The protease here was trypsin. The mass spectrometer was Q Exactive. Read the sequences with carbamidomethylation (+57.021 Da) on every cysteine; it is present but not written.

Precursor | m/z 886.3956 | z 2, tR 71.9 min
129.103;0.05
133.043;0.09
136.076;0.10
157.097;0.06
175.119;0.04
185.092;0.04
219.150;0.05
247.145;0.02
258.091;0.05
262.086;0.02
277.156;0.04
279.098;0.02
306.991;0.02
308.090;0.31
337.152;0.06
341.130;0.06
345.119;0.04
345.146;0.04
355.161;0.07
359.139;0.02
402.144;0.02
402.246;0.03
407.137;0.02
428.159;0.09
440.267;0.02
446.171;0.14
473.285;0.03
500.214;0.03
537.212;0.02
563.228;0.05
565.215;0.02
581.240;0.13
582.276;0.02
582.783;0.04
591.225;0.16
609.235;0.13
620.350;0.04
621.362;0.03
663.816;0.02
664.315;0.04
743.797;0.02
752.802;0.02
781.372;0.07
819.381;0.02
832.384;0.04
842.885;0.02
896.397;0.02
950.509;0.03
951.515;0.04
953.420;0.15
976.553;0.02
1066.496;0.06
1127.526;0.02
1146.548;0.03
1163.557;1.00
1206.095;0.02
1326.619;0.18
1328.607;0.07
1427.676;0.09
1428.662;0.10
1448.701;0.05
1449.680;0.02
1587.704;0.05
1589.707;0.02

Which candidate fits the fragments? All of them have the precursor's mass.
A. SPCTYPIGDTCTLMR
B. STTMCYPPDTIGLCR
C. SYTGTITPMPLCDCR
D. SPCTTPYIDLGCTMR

A (SPCTYPIGDTCTLMR).

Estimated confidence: very high
Peak identities: 175.119 (y1); 781.372 (y6); 896.397 (y7); 953.420 (y8); 1066.496 (y9); 1163.557 (y10); 582.276 (y10++); 1326.619 (y11); 663.816 (y11++); 1427.676 (y12); 1587.704 (y13); 842.885 (y14++); 185.092 (b2); 345.119 (b3); 446.171 (b4); 609.235 (b5); 819.381 (b7); 428.159 (b4-H2O); 591.225 (b5-H2O); 157.097 (a2); 581.240 (a5); 258.091 (internal-PC); 262.086 (internal-CT); 341.130 (internal-PCT-H2O); 359.139 (internal-PCT); 133.043 (Imm-C(cam)); 136.076 (Imm-Y)